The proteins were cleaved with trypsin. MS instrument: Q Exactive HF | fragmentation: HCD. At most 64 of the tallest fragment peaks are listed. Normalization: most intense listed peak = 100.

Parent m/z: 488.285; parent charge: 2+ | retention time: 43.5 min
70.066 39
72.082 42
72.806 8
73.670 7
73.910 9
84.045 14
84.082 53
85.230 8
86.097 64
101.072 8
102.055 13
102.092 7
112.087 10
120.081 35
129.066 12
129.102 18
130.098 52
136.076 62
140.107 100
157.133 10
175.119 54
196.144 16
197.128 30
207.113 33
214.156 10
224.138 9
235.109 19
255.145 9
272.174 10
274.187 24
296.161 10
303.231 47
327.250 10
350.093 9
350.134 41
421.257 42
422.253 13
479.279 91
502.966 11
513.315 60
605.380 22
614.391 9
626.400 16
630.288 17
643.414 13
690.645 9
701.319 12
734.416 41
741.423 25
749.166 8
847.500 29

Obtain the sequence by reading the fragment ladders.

In neutral form, the 2+ precursor at m/z 488.285 has a mass of 974.555 Da.

y series, read from the C-terminus, starting from water plus a proton (19.018):
y1 175.119: +156.101 = R
y2 274.187: +99.068 = V
y3 421.257: +147.070 = F
y ion 605.380: +184.123 = perhaps A + L/I (order unknown)
y ion 734.416: +129.036 = E
y ion 847.500: +113.084 = L/I
MH+ minus the last y ion: 128.06 = Q

Result: QLE[184.123]FVR, incomplete where a mass is shown. L = Leu or Ile.

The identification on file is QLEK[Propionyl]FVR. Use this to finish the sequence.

184.123: K[Propionyl], 184.121 by calculation
Whole peptide: calculated 974.555 Da, measured 974.555.

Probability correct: 90%
Labelled peaks:
- 175.119: y1
- 274.187: y2
- 421.257: y3
- 605.380: y4
- 734.416: y5
- 847.500: y6
- 224.138: b2-H2O
- 101.072: a1
- 214.156: a2
- 479.279: precursor-H2O++
- 72.082: Imm-V
- 84.045: Imm-E-H2O
- 86.097: Imm-L/I
- 102.055: Imm-E
- 112.087: Imm-R-NH3
- 120.081: Imm-F